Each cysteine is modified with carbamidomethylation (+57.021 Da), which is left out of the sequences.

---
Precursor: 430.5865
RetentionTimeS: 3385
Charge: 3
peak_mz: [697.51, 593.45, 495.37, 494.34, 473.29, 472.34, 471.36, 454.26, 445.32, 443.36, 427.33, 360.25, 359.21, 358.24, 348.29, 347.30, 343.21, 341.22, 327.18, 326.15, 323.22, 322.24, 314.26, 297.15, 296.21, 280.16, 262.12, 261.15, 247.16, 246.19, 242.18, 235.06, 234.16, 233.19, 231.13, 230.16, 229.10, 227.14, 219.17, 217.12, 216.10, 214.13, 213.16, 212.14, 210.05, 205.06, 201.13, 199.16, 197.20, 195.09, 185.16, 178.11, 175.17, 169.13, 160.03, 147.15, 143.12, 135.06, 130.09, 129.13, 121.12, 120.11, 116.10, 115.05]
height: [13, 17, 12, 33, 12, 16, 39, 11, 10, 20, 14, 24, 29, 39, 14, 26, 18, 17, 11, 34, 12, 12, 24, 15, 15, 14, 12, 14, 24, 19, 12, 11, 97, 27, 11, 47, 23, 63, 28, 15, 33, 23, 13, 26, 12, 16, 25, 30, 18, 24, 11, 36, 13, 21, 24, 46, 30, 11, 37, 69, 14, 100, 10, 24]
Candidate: KTQIPEVFLSK
Est. probability: 0.99
Could also be: -
PTMs: none | Formula: C60H100N14O17 | Mass error: -1.1 ppm | Cleavages seen: 8 of 10 | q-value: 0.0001 | Observed mass: 1288.738 Da
Fragment assignments: imm F 120.11; y(2) 234.16; y(1)-H2O 129.13; b(2) 230.16; y(1) 147.15; b(4) 471.36; b(3) 358.24; y(4) 494.34; y(3) 347.30; b(2)-H2O 212.14; a(4) 443.36; b(3)-NH3 341.22; y(5) 593.45; b(6) 697.51; y(4) M+1 495.37; b(4)-NH3 454.26

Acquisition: Protein digestion was performed with trypsin. MS/MS fragmentation: HCD. Fragment m/z values are accurate only to about 0.5.